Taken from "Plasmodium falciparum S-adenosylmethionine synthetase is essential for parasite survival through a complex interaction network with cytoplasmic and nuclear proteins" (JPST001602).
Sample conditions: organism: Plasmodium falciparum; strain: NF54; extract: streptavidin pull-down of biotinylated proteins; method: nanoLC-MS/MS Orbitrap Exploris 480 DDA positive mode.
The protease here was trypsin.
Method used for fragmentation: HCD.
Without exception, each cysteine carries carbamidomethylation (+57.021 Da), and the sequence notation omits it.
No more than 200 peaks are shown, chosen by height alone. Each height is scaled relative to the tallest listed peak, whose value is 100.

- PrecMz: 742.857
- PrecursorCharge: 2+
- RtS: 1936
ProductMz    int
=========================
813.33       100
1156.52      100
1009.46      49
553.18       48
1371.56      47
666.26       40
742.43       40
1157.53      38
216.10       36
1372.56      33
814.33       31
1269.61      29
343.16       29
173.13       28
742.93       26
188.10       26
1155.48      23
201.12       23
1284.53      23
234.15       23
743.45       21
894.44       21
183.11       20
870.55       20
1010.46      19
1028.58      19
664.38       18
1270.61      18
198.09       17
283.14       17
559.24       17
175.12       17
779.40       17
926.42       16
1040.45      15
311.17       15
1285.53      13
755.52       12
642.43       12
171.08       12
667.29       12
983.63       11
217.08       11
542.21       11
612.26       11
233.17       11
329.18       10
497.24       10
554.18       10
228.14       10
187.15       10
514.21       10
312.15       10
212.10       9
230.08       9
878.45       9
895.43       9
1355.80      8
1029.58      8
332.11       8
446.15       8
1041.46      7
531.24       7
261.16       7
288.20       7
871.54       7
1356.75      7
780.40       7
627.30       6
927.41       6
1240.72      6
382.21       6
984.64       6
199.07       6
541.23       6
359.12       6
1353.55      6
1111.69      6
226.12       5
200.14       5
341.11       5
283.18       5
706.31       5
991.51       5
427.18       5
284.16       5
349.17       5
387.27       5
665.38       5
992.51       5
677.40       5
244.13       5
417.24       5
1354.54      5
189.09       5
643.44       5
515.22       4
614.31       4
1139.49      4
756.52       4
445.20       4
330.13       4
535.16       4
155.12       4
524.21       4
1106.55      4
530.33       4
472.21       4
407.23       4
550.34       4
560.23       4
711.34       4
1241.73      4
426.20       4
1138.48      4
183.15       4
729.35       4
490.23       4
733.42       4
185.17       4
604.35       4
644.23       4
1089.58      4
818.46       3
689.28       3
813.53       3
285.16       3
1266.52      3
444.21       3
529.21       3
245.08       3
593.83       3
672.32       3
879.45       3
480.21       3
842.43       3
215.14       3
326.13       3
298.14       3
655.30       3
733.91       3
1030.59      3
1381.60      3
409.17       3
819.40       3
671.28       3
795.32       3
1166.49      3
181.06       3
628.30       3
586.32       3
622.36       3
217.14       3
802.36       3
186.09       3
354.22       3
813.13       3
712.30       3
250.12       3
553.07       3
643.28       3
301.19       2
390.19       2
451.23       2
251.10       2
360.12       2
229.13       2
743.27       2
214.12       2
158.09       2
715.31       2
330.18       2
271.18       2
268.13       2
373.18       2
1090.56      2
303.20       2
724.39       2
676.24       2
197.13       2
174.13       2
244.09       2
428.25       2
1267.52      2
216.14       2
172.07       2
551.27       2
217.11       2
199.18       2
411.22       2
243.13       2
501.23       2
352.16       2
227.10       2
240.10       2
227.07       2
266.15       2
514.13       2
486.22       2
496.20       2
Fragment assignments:
  175.12 y1
  288.20 y2
  387.27 y3
  550.34 y4
  664.38 y5
  779.40 y6
  894.44 y7
  1009.46 y8
  1156.52 y9
  1269.61 y10
  216.10 b2
  329.18 b3
  706.31 b6
  158.09 y1-NH3
  271.18 y2-NH3
  1139.49 y9-NH3
  198.09 b2-H2O
  199.07 b2-NH3
  311.17 b3-H2O
  312.15 b3-NH3
  689.28 b6-NH3
  188.10 a2
  301.19 a3
  665.38 y5 isotope
  780.40 y6 isotope
  895.43 y7 isotope
  1010.46 y8 isotope
  1157.53 y9 isotope
  1270.61 y10 isotope
Possible identities:
- NTLFDDDNYVLR (confidence 0.99)
Share of listed intensity explained: 27%
Backbone bonds with an ion: 10 of 11
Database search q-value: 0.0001
Observed mass: 1483.699 Da